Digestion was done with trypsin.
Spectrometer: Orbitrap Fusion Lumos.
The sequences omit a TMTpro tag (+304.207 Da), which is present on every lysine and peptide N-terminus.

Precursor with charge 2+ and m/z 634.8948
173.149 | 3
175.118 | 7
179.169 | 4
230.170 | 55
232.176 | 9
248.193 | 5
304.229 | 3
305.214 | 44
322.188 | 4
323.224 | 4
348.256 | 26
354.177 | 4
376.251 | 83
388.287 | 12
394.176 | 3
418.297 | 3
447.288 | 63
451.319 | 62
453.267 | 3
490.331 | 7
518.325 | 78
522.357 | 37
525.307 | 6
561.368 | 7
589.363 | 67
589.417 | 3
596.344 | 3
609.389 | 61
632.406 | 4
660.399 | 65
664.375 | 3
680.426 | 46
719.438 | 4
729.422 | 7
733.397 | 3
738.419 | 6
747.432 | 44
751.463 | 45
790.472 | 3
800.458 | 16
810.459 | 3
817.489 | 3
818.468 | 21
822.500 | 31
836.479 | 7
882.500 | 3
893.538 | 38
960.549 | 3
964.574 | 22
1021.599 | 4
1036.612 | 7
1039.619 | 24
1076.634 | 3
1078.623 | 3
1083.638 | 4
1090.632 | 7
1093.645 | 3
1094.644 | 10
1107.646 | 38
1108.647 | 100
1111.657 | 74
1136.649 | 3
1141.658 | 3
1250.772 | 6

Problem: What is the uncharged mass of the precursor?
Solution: 1267.775 Da, which is the difference m/z − 1.00728 multiplied by 2.

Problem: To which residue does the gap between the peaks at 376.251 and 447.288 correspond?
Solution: That is a gap of 71.037, so it matches alanine (A) (residue mass 71.037).

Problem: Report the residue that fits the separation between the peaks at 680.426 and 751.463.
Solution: Observed 71.037, residue mass 71.037, matched to alanine (A).

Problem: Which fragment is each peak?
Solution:
y1 +K	451.319
y2 +A	522.357
y3 +S	609.389
y4 +A	680.426
y5 +A	751.463
y6 +A	822.500
y7 +A	893.538
b1 +A	376.251
b2 +A	447.288
b3 +A	518.325
b4 +A	589.363
b5 +A	660.399
b6 +S	747.432
b7 +A	818.468
b6-H2O	729.422
b7-H2O	800.458
a1	348.256
a3	490.331
a4	561.368
a5	632.406
a6	719.438
a7	790.472
tag ion	305.214

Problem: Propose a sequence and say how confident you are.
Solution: AAAAASAK
Probability: 99%

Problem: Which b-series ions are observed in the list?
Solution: b1, b2, b3, b4, b5, b6 and b7.

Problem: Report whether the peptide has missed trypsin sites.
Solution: It has none.

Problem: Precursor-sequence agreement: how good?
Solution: The calculated value is m/z 634.8945, and the resulting error is +0.4 ppm.